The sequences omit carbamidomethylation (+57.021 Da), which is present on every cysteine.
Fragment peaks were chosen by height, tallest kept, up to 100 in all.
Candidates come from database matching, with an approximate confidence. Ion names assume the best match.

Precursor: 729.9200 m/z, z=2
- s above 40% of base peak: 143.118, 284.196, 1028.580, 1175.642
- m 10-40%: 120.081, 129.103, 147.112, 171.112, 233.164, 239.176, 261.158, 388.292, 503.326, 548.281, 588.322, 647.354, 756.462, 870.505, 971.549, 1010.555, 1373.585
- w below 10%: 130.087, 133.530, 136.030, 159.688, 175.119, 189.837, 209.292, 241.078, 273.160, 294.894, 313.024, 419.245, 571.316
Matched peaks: [(147.11, "y1 +K"), (388.29, "y3 +LK"), (503.33, "y4 +D"), (756.46, "y7 +GPV"), (870.51, "y8 +N"), (971.55, "y9 +T"), (1028.58, "y10 +G"), (1175.64, "y11 +F"), (588.32, "y11++"), (171.11, "b2 +GI"), (284.20, "b3 +I"), (129.10, "y1-H2O"), (130.09, "y1-NH3"), (1010.56, "y10-H2O"), (571.32, "b6-H2O"), (143.12, "a2"), (233.16, "int. IF-CO"), (261.16, "int. IF"), (120.08, "immonium F")]
Rank 1: GIIFGTNGPVDLKK
Posterior probability: 0.99
Mods: none
Elemental formula: C67H111N17O19
Monoisotopic mass: 1457.8242 Da
Matched intensity: 80%
From protein: Caspase-3 (CASP3, P42574)
Organism: Homo sapiens
Observed mass: 1457.825 Da

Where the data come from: In terms of species, the sample is from Homo sapiens. MS/MS fragmentation: HCD.